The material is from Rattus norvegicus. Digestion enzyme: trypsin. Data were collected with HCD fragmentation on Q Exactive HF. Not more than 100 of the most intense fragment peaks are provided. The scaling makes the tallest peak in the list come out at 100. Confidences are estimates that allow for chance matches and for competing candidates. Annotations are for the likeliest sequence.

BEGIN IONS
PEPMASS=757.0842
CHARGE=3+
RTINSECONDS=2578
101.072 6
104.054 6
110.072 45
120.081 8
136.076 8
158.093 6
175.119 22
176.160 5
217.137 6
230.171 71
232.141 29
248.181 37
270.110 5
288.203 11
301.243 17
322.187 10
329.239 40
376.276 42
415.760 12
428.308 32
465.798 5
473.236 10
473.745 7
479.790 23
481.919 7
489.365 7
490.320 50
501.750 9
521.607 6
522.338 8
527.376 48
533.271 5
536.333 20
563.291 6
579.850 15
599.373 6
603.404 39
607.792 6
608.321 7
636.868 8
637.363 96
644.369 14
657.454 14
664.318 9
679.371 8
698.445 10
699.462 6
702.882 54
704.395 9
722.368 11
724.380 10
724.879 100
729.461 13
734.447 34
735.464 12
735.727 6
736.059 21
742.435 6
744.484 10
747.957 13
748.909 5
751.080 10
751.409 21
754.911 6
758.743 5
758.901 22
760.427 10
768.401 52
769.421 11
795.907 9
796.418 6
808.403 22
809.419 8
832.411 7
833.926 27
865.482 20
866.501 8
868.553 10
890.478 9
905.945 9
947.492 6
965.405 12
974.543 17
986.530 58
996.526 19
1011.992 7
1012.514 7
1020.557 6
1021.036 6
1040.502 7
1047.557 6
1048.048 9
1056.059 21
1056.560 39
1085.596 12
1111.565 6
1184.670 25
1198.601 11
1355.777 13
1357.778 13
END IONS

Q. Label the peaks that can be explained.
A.
376.276: y1 +K(tmt)
490.320: y2 +N
603.404: y3 +I
734.447: y4 +M
865.482: y5 +M
996.526: y6 +M
1111.565: y7 +D
1198.601: y8 +S
415.760: b3++ +(tmt)-NK(tmt)E
479.790: b4++ +Q
536.333: b5++ +L
579.850: b6++ +S
637.363: b7++ +D
702.882: b8++ +M
768.401: b9++ +M
833.926: b10++ +M
890.478: b11++ +I
947.492: b12++ +N
751.080: p-H2O+++
751.409: p-NH3+++
101.072: imm(Q)
104.054: imm(M)
230.171: whole tag

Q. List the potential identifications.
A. (tmt)-NK(tmt)EQLSDMMMINK(tmt)
Match confidence: 99%
Other candidates: none found
Probable second peptide in the scan: (tmt)-VVVPELSAGVASR, 2+, precursor 756.95. Ions: y1 175.119, b2 428.308, b3 527.376, y10 986.530, y11 1085.596, y12 1184.670